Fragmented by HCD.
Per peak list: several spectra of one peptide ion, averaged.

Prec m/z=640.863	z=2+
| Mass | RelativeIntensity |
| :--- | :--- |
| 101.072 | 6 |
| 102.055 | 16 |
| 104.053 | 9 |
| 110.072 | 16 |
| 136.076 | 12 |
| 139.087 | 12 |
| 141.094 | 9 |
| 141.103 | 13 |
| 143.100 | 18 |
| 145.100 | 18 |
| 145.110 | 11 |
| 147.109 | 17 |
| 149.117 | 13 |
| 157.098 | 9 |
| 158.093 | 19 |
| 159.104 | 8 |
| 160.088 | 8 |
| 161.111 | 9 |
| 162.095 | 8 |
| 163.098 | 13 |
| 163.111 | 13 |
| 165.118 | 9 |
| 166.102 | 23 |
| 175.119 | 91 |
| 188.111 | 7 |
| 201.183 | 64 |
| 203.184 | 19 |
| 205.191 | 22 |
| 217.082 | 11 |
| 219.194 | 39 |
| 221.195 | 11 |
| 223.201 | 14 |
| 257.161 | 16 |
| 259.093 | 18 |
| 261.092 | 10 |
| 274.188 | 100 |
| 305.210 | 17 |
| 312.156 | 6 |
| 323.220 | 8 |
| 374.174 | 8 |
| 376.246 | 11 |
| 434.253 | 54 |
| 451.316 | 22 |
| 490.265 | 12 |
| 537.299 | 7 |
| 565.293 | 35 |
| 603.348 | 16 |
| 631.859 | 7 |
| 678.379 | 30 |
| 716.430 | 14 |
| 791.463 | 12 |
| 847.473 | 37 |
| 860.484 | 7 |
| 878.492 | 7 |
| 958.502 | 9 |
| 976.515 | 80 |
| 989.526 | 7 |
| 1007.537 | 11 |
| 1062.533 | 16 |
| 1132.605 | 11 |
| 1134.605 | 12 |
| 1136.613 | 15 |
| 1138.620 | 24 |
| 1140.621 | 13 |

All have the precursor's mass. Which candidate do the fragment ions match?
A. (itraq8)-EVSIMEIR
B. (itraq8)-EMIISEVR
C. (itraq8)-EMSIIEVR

(itraq8)-EMIISEVR, choice B.

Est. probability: 99%
Fragment matches:
ion	m/z
immonium E	102.055
immonium M	104.053
y1-NH3+	158.093
y1+	175.119
int(SE)	217.082
y2-NH3+	257.161
y2+	274.188
cleaved tag	305.210
b1+	434.253
y4+	490.265
a2+	537.299
b2+	565.293
y5+	603.348
parent-H2O++	631.859
b3+	678.379
y6+	716.430
b4+	791.463
y7+	847.473
b5-H2O+	860.484
b5+	878.492
b6-H2O+	989.526
b6+	1007.537